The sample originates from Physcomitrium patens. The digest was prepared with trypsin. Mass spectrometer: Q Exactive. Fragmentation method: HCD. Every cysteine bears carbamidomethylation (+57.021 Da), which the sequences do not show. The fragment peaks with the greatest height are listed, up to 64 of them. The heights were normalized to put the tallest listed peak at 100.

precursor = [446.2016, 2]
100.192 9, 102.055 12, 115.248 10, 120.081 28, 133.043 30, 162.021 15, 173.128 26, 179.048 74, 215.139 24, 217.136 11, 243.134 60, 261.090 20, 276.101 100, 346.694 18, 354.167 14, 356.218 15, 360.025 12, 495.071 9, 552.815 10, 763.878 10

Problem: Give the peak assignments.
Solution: immonium E = 102.055, immonium C(cam) = 133.043, y1 = 179.048, a2 = 215.139, b2 = 243.134, int. ME = 261.090, y2 = 276.101, b3 = 356.218

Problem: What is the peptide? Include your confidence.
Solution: LEIMEPC
Probability correct: 0.95
Other candidates: none found

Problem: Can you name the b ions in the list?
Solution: b2 and b3.

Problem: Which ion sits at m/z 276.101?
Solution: What appears at m/z 276.101 is y2, namely the last 2 residues (PC), charge 1+.

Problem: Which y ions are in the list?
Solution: y1 and y2.